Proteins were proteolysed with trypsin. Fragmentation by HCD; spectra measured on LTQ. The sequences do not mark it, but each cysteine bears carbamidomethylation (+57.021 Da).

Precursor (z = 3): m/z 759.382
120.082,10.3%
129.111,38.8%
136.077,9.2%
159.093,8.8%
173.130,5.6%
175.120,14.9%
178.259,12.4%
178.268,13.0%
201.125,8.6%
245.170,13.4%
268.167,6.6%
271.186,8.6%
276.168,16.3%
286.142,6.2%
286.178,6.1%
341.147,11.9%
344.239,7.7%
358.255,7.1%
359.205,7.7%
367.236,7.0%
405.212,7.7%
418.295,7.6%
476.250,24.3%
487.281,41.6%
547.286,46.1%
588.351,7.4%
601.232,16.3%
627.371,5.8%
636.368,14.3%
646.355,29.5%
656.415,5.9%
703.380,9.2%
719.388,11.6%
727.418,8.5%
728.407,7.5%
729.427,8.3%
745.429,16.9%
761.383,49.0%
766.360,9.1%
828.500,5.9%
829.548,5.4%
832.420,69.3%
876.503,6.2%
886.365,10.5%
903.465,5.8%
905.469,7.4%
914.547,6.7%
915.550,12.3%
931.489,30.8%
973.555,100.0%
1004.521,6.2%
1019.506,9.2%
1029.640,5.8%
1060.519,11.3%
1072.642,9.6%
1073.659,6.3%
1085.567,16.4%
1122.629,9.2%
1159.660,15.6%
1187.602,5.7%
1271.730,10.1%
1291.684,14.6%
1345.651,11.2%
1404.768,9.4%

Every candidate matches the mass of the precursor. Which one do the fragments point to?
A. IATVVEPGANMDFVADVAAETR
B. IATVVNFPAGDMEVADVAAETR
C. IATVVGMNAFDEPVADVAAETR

B, sequence IATVVNFPAGDMEVADVAAETR.

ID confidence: confident
Assignments:
175.120: y1 +R
276.168: y2 +T
405.212: y3 +E
476.250: y4 +A
547.286: y5 +A
646.355: y6 +V
761.383: y7 +D
832.420: y8 +A
931.489: y9 +V
766.360: y15++
286.178: b3 +IAT
745.429: b7
1085.567: b11
1345.651: b13 +ME
268.167: b3-H2O
367.236: b4-H2O
727.418: b7-H2O
728.407: b7-NH3
173.130: int. TV-CO
201.125: int. TV
286.142: int. VAD
341.147: int. PAGD
601.232: int. PAGDME
120.082: immonium F